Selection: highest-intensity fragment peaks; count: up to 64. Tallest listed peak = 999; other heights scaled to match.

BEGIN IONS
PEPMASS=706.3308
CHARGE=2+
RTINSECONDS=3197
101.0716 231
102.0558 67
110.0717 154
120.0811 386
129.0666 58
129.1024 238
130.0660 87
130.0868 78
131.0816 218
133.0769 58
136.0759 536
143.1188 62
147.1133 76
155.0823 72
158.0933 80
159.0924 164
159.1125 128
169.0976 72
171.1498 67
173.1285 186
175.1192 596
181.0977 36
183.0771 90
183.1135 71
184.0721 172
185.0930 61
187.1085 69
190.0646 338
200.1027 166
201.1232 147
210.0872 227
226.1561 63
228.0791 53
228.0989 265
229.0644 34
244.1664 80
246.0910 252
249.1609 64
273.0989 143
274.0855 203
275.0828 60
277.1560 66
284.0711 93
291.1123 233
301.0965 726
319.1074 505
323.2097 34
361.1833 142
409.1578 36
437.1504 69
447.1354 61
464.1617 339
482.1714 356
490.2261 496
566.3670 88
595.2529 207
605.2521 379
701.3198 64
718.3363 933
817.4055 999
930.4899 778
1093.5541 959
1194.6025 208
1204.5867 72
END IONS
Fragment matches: y1 +R = 175.1192; y3 +AD = 361.1833; y4 +E = 490.2261; y5 +D = 605.2521; y6 +L = 718.3363; y7 +V = 817.4055; y8 +L = 930.4899; y9 +Y = 1093.5541; y10 +T = 1194.6025; b2 +[+57.0215]-C[+57.0215]T = 319.1074; b3 +Y = 482.1714; b4 +L = 595.2529; y1-NH3 = 158.0933; b2-H2O = 301.0965; b3-H2O = 464.1617; a1 = 190.0646; a2 = 291.1123; internal YL-CO = 249.1609; internal YL = 277.1560; imm(E) = 102.0558; imm(Y) = 136.0759
Rank 1: [+57.0215]-C[+57.0215]TYLVLDEADR, highly likely
Chemical formula: C59H94N16O22S
Error: +1.5 ppm
Cleavages seen: 9 of 10
Protein: Probable ATP-dependent RNA helicase DDX17 (DDX17, Q92841)
Location: 319-329
Taxon: Homo sapiens
Observed mass: 1410.647 Da

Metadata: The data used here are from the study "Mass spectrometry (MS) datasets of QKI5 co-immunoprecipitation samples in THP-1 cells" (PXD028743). In terms of species, the sample is from Homo sapiens. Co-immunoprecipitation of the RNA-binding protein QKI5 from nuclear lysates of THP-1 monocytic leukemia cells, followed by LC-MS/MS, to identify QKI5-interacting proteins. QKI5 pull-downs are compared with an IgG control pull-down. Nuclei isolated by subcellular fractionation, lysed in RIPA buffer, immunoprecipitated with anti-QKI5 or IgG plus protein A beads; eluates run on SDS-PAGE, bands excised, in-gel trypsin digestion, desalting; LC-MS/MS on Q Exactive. Sample conditions: strain: THP-1; material: nuclear lysate; treatment: anti-QKI5 immunoprecipitation. For digestion, trypsin was used. Precursors were fragmented using HCD; instrument: Q Exactive.